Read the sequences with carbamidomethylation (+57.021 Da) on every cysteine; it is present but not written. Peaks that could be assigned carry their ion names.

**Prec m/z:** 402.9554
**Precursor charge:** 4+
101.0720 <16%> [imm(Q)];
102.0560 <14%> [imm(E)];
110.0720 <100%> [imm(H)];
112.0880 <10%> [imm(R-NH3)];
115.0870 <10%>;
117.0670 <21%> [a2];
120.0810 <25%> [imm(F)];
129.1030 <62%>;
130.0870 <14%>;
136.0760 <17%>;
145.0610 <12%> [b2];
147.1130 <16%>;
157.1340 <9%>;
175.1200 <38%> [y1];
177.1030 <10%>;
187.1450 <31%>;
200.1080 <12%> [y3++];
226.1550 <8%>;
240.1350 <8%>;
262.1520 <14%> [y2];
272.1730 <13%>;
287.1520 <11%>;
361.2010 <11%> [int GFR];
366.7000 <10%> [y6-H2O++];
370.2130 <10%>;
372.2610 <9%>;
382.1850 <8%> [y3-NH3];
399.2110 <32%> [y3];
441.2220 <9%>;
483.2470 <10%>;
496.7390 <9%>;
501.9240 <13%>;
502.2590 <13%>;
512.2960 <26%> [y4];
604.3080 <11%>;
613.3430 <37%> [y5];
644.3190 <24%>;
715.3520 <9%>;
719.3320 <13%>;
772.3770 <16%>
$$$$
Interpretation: SGFRPGEQHTIHSR, very likely
Modifications: none
Calculated mass: 1607.7917 Da
Precursor mass error: +0.5 ppm
Matched intensity: 52%
Backbone bonds with an ion: 6 of 13
Protein: DUF1750-domain-containing protein (NCU03101, Q7SFZ3)
Neutral mass: 1607.792 Da
Order not shown by the fragments: S1-G2, F3-H9

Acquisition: The biological source of the sample is Neurospora crassa. Conditions of this sample: strain: FGSC 2489; genotype: wild type; medium: Vogel's salts, pre-grown on 2% sucrose; treatment: cellobiose; dose: 0.5%; time: 2 minute. The proteins were cleaved with trypsin. Tandem mass spectra were obtained on Q Exactive.